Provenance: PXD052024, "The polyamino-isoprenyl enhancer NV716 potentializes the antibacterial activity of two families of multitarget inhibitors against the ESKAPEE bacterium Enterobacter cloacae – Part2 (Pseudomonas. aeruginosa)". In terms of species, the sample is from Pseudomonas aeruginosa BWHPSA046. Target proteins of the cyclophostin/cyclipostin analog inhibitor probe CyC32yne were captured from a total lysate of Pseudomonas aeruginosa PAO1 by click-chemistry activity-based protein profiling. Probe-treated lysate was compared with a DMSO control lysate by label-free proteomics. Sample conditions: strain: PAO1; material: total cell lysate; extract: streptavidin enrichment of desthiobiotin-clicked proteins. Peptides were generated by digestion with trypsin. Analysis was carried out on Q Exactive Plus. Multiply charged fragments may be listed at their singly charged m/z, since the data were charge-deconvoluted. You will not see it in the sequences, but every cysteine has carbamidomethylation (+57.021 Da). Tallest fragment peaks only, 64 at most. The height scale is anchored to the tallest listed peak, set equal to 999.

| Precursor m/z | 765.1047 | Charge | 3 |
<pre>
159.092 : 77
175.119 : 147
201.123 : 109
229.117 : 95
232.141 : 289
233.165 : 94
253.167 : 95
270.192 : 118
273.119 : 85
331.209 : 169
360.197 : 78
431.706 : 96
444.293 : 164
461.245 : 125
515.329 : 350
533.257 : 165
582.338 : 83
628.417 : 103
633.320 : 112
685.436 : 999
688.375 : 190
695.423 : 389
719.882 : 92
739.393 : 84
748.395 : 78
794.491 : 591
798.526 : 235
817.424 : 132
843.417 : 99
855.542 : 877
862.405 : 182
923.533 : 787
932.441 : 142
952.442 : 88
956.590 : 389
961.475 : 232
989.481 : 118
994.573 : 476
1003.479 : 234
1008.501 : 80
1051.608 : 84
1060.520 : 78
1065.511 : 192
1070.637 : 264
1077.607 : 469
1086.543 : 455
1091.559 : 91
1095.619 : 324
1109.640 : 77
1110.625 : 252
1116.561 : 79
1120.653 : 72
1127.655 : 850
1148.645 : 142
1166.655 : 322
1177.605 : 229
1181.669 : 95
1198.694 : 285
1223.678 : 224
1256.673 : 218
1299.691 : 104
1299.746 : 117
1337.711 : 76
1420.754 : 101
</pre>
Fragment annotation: [(175.12, "y1 +R"), (232.14, "y2 +G"), (331.21, "y3 +V"), (444.29, "y4 +L"), (515.33, "y5 +A"), (628.42, "y6 +L"), (685.44, "y7 +G"), (798.53, "y8 +L"), (855.54, "y9 +G"), (956.59, "y10 +T"), (1070.64, "y11 +N"), (1127.66, "y12 +G"), (1198.69, "y13 +A"), (1299.75, "y14 +T"), (270.19, "b2 +LR"), (582.34, "b6"), (695.42, "b7 +I"), (794.49, "b8 +V"), (923.53, "b9 +E"), (994.57, "b10 +A"), (1095.62, "b11 +T"), (1166.66, "b12 +A"), (1223.68, "b13 +G"), (1337.71, "b14 +N"), (719.88, "b15++ +T"), (748.40, "b16++ +G"), (1109.64, "y12-H2O"), (1110.63, "y12-NH3"), (1181.67, "y13-NH3"), (253.17, "b2-NH3"), (1077.61, "b11-H2O"), (1148.65, "b12-H2O"), (1420.75, "b15-H2O"), (739.39, "b16-H2O++"), (201.12, "int VE-CO"), (229.12, "int VE"), (273.12, "int GNT")]
First choice: LRPGGTIVEATAGNTGLGLALVGR 99%
Mods: none | Theoretical neutral mass: 2292.2914 Da | Precursor error: +0.4 ppm | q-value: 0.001 | Order not fixed by the main ion series: L1-R2, P3-T6